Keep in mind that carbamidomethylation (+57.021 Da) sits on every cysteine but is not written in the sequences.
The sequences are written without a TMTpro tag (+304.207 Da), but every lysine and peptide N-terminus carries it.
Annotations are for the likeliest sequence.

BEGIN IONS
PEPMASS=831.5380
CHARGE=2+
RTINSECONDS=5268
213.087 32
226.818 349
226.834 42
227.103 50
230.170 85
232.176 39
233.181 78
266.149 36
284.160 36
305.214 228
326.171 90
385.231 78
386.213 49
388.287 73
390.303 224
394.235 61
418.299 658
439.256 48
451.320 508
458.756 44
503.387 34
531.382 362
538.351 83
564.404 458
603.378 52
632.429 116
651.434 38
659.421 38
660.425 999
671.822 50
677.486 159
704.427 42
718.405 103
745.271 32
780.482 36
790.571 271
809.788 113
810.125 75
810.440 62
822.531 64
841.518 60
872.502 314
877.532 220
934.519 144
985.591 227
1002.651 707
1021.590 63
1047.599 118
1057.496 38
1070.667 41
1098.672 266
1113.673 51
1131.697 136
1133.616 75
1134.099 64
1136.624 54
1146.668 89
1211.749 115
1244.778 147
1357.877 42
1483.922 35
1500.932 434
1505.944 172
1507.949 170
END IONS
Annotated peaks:
* 451.320 = y1
* 564.404 = y2
* 677.486 = y3
* 790.571 = y4
* 1002.651 = y6
* 1131.697 = y7
* 1244.778 = y8
* 418.299 = b1
* 531.382 = b2
* 660.425 = b3
* 872.502 = b5
* 985.591 = b6
* 1098.672 = b7
* 1211.749 = b8
* 1113.673 = y7-H2O
* 390.303 = a1
* 503.387 = a2
* 632.429 = a3
* 822.531 = precursor-H2O++
* 213.087 = int(PD)
* 227.103 = int(EP)
* 326.171 = int(PDL)
* 439.256 = int(PDLI)
* 305.214 = intact tag
Candidate: LLEPDLILK, 99%
Modifications: only the fixed ones
Chemical formula: C66[13C]14H138N12[15N]4O20
Monoisotopic mass: 1661.0624 Da
Precursor mass error: -0.6 ppm
Intensity explained: 64%
Cleavages seen: 7 of 8
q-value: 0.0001
Protein's organism: Bdellovibrio bacteriovorus
Neutral mass: 1661.061 Da
Order taken from the database: P4-D5
Likely also present: LNATTELVPVSWPEISK/3 at m/z 831.48, with y2 538.351, b3 603.378, y3 651.434, b4 704.427, y4 780.482, y5 877.532, b6 934.519, b7 1047.599, b8 1146.668

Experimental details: The origin of the sample is Bdellovibrio bacteriovorus HD100. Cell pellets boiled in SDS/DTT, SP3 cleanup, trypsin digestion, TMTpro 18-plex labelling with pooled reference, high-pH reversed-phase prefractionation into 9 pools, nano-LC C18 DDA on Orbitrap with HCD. Conditions of this sample: strain: HD100 and K-12 MG1655; material: cell pellet; genotype: wild type; medium: Ca/HEPES buffer. Proteolysis: trypsin. What were the spectra measured on? Orbitrap Fusion Lumos.